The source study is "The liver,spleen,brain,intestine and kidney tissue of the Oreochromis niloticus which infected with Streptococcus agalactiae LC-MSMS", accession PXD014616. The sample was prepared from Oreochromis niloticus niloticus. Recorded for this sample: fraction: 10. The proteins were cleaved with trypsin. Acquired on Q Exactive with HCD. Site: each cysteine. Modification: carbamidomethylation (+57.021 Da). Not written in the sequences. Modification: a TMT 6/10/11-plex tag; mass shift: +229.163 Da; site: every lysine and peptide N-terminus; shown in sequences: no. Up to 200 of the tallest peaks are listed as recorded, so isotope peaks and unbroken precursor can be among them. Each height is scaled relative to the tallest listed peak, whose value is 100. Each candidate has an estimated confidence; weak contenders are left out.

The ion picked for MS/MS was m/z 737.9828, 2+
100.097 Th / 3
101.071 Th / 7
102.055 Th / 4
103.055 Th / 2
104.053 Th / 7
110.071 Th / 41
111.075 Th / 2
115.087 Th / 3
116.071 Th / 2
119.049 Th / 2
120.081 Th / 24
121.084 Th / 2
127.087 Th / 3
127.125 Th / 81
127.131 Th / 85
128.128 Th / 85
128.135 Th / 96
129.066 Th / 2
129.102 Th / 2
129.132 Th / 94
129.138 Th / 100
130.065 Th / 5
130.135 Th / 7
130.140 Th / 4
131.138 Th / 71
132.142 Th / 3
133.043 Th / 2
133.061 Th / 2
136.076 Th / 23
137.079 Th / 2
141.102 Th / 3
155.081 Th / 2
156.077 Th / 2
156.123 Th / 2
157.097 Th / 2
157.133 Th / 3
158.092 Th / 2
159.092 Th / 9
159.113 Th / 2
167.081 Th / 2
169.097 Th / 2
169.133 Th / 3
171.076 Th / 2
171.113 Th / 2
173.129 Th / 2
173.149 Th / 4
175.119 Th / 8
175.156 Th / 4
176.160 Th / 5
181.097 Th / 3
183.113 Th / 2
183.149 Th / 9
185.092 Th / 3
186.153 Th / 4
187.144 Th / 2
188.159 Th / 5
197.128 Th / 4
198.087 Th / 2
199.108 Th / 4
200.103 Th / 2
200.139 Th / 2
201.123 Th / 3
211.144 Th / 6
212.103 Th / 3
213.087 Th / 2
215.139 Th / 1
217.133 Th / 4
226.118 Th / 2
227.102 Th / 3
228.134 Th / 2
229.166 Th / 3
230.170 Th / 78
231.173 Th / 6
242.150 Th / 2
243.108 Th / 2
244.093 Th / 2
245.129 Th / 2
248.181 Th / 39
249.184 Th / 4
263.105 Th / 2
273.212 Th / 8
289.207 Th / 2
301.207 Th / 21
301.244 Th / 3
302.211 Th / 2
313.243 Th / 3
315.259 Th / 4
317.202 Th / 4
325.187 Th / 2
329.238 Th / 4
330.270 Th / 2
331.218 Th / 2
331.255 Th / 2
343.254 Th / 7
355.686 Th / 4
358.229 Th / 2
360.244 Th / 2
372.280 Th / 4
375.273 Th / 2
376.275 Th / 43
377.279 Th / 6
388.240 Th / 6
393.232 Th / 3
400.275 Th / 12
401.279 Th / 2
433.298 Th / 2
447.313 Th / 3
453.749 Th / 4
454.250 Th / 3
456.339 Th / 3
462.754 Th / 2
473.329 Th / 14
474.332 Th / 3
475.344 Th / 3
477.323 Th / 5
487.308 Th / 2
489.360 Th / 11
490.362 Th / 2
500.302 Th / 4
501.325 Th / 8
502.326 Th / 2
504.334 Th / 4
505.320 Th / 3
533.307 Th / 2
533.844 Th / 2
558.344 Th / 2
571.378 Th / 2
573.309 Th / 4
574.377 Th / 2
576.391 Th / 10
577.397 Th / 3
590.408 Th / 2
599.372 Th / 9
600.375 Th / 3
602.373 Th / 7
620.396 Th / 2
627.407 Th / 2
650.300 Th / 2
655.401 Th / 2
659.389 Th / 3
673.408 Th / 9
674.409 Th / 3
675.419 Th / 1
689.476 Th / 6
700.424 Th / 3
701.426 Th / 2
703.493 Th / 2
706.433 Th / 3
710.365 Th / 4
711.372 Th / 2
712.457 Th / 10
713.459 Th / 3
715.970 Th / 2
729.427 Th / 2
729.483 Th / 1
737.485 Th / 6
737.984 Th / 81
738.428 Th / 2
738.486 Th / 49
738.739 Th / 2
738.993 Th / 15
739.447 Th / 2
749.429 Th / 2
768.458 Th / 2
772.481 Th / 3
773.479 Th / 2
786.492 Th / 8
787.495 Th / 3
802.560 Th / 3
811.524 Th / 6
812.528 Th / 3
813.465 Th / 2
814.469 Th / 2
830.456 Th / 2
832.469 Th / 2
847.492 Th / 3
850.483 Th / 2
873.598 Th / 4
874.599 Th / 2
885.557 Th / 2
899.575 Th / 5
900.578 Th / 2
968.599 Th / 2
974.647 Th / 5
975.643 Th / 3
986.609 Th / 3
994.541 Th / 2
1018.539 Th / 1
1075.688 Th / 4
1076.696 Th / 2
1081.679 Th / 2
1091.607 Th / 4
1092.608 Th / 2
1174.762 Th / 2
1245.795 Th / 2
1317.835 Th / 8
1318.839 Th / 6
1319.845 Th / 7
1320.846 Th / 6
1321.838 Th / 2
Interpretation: AVTTALLSLK (confidence 0.99)
Formula: C62[13C]8H125N13[15N]2O18; Bonds covered: 9 of 9; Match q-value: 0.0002; Protein: NCK associated protein 1 like (NCKAP1L, A0A669EQ98); Position in protein: 196-205; Protein's organism: Oreochromis niloticus; Neutral mass: 1473.951 Da; Residues the ladder does not order: none
Peak annotations: reporter at 127.125, reporter at 127.131, reporter at 128.128, reporter at 128.135, reporter at 129.132, reporter at 129.138, reporter at 130.135, reporter at 130.140, reporter at 131.138, reporter 13C at 132.142, tag ion at 230.170, tag ion 13C at 231.173, a1 at 273.212, b1 at 301.207, b1 13C at 302.211, a2 at 372.280, y1 at 376.275, y1 13C at 377.279, b2 at 400.275, b2 13C at 401.279, a3 at 473.329, a3 13C at 474.332, y2 at 489.360, y2 13C at 490.362, b3 at 501.325, b3 13C at 502.326, a4 at 574.377, y3 at 576.391, y3 13C at 577.397, b4 at 602.373, b5-H2O at 655.401, b5 at 673.408, b5 13C at 674.409, y4 at 689.476, precursor(2+) at 737.984, precursor(2+) 13C at 738.486, precursor(2+) 13C2 at 738.993, b6 at 786.492, b6 13C at 787.495, y5 at 802.560, y6 at 873.598, y6 13C at 874.599, b7 at 899.575, b7 13C at 900.578, b8-H2O at 968.599, y7 at 974.647, y7 13C at 975.643, b8 at 986.609, y8 at 1075.688, y8 13C at 1076.696, b9-H2O at 1081.679, y9 at 1174.762